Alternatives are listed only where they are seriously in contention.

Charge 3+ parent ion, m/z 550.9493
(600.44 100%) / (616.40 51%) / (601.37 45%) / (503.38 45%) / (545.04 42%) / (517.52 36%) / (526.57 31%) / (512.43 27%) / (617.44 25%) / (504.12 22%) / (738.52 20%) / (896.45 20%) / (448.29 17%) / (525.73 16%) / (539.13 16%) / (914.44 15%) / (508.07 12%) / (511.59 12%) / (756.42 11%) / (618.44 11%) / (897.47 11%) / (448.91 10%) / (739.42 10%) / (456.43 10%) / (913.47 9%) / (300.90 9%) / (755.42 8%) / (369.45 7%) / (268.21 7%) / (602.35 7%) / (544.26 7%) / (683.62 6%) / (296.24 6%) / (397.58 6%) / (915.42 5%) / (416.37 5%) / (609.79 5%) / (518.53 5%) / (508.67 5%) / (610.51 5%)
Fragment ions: 416.37 (y3), 503.38 (y4), 600.44 (y5), 300.90 (y5 2+), 369.45 (y6 2+), 448.29 (y8 2+), 683.62 (y12 2+), 508.07 (y13 3+), 756.42 (b6), 914.44 (b8), 526.57 (b9 2+), 268.21 (b2-H2O), 896.45 (b8-H2O), 517.52 (b9-H2O 2+), 545.04 (precursor-H2O 3+), 601.37 (y5 M+1), 897.47 (b8-H2O M+1), 915.42 (b8 M+1)
Candidates:
* Q[+0.9840]RFPPETGHPSLQR - likely
* QRFPPETGHPSLQ[+0.9840]R - long shot
Protein's organism: Mus musculus | Precursor neutral mass: 1649.826 Da

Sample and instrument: The sample was sourced from Mus musculus. Digestion: trypsin. The fragmentation method was CID. Low-resolution MS/MS; allow 0.5 m/z on fragment masses.